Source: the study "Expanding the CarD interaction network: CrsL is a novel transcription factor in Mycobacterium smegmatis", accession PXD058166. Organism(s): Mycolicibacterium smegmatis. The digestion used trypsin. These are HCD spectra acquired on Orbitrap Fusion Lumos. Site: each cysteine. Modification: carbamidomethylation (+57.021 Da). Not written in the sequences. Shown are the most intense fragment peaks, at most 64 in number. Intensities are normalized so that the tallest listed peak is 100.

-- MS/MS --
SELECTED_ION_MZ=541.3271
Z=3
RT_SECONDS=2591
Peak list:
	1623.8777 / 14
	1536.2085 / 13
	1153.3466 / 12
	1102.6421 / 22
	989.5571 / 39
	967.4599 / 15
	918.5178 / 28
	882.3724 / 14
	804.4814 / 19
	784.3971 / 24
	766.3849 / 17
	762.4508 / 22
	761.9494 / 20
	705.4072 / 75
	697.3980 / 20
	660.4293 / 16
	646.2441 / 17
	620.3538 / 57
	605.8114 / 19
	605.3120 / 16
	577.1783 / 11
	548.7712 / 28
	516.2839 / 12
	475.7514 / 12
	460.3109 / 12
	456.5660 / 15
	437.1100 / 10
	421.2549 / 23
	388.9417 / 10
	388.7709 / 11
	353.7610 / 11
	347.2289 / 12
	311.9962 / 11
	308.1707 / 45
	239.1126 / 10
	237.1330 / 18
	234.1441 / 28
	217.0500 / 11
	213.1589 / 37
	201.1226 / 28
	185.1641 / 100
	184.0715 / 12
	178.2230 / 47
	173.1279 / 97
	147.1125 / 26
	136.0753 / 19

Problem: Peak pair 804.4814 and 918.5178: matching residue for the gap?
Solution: A difference of 114.0364 is observed; it matches asparagine (N), residue mass 114.0429.

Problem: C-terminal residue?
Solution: Lysine (K).

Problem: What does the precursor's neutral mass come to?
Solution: That works out to 1620.959 Da: (m/z − 1.00728) × 3.

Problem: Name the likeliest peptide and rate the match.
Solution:
1. VLAVHLANGSSLLISK 0.99

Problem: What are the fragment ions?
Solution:
| m/z | ion |
|---|---|
| 147.1125 | y1 |
| 173.1279 | internal SL-CO |
| 185.1641 | a2 |
| 201.1226 | internal SL |
| 213.1589 | b2 |
| 234.1441 | y2 |
| 237.1330 | internal VH |
| 308.1707 | internal AVH |
| 347.2289 | y3 |
| 421.2549 | internal LAVH |
| 460.3109 | y4 |
| 516.2839 | b11-H2O²⁺ |
| 620.3538 | y12²⁺ |
| 660.4293 | y6 |
| 705.4072 | y14²⁺ |
| 761.9494 | y15²⁺ |
| 762.4508 | y15²⁺ isotope |
| 804.4814 | y8 |
| 918.5178 | y9 |
| 989.5571 | y10 |
| 1102.6421 | y11 |

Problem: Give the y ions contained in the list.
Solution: y1, y2, y3, y4, y6, y8, y9, y10, y11, y12, y14 and y15.

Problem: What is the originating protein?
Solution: Signal transduction histidine-protein kinase/phosphatase MprB (mprB, A0R3I7), residues 136 to 151.

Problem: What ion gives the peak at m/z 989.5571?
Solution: The peak at m/z 989.5571 comes from y10, that is, the last 10 residues (ANGSSLLISK), charge 1+.